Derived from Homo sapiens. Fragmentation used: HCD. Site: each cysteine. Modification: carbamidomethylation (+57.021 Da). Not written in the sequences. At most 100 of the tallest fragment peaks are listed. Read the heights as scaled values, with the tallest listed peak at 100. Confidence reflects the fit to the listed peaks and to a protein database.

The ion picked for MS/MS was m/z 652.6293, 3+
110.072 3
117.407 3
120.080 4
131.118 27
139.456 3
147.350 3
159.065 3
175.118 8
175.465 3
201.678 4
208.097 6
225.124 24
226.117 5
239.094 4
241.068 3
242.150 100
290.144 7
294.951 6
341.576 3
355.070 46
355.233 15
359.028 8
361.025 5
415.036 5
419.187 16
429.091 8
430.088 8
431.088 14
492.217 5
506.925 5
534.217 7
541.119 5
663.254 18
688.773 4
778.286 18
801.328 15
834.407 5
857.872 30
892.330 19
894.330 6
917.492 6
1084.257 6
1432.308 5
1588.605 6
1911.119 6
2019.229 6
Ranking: {"LQLPQHEAFNDEDEDR": "99%"}
Mods: none | Formula: C82H122N24O32 | Error: +0.2 ppm | Intensity explained: 58% | Protein match: Nuclear protein MDM1 (MDM1, Q8TC05) | Protein's organism: Homo sapiens | Stretches of unproven order: L1-Q2, P4-Q5, H6-A8
Peak assignments:
- 242.15: b2
- 857.87: y14^2+
- 225.12: b2-17
- 892.33: y7
- 778.29: y6
- 663.25: y5
- 419.19: y3
- 355.23: b3
- 801.33: y13^2+
- 175.12: y1
- 534.22: y4
- 290.14: y2
- 917.49: b8
- 226.12: int(PQ)
- 688.77: y11^2+
- 120.08: immonium F
- 110.07: immonium H